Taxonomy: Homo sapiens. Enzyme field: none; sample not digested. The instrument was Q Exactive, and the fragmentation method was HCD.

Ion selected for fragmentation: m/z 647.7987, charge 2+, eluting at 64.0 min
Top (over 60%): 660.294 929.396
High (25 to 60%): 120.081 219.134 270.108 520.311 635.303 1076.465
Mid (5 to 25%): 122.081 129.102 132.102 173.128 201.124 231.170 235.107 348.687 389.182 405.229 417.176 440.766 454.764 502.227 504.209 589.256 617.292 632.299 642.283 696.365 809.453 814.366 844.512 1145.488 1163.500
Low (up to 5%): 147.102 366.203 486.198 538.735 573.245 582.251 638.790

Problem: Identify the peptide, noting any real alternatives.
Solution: RESESAPGDFSL
Probability correct: 99%

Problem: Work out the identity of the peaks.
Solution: 660.294 (b6); 929.396 (b9); 120.081 (imm. F); 219.134 (y2); 635.303 (y6); 270.108 (int PGD); 1076.465 (b10); 632.299 (a6); 132.102 (y1); 417.176 (int PGDF); 235.107 (int FS); 504.209 (int PGDFS); 589.256 (b5); 814.366 (b8); 1145.488 (b11-H2O); 1163.500 (b11); 642.283 (b6-H2O); 617.292 (y6-H2O); 201.124 (y2-H2O); 502.227 (b4); 582.251 (b11 2+); 538.735 (b10 2+); 573.245 (b11-H2O 2+); 366.203 (y3); 638.790 (prec-H2O 2+)

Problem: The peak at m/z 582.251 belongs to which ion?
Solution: mz=582.251; ion=b11 2+; description=the first 11 residues (RESESAPGDFS), charge 2+

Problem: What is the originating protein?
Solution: Growth factor receptor-bound protein 2 (GRB2, P62993), residues 86 to 97.

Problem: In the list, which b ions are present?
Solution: b4, b5, b6, b8, b9, b10 and b11.

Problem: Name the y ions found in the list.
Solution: y1, y2, y3 and y6.